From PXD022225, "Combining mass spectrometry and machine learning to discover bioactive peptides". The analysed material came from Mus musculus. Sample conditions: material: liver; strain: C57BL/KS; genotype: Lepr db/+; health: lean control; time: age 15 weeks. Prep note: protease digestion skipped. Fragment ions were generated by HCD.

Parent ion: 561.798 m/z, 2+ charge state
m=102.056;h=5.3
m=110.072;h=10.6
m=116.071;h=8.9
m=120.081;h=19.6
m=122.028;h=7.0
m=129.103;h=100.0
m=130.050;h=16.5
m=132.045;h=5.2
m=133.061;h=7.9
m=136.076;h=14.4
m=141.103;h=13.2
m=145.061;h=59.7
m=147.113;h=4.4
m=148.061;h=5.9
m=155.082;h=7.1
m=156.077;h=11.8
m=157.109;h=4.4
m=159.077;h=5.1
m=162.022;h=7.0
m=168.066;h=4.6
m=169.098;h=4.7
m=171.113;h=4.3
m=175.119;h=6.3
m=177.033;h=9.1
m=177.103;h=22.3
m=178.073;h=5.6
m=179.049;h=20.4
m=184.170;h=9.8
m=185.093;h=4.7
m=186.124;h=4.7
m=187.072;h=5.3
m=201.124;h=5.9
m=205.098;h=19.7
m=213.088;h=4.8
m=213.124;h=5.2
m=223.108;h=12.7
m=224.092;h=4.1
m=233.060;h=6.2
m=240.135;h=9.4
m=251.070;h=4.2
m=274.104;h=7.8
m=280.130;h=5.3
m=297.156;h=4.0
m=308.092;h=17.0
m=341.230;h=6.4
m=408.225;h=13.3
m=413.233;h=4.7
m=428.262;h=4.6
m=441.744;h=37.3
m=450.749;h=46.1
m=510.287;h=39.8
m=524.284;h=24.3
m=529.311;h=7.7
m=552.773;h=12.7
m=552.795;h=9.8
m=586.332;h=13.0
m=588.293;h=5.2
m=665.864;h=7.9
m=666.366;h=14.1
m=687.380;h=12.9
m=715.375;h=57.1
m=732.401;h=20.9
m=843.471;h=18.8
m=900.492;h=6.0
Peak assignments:
  223.108 y2 +FG
  280.130 y3 +G
  408.225 y4 +K
  341.230 b3 +RAL
  428.262 b4 +S
  529.311 b5 +T
  586.332 b6 +G
  715.375 b7 +E
  843.471 b8 +K
  900.492 b9 +G
  450.749 b9^2+
  524.284 b10^2+ +F
  205.098 y2-H2O
  413.233 b8-H2O^2+
  441.744 b9-H2O^2+
  687.380 a7
  552.795 prec-H2O^2+
  102.056 immonium E
  120.081 immonium F
Candidates, best first:
  RALSTGEKGFG, 99%
Formula: C48H79N15O16 | Explained intensity: 37% | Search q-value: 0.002 | Protein: Peptidyl-prolyl cis-trans isomerase A (Ppia, P17742) | Position in protein: 37-47 | Neutral mass: 1121.581 Da | Order taken from the database: R1-L3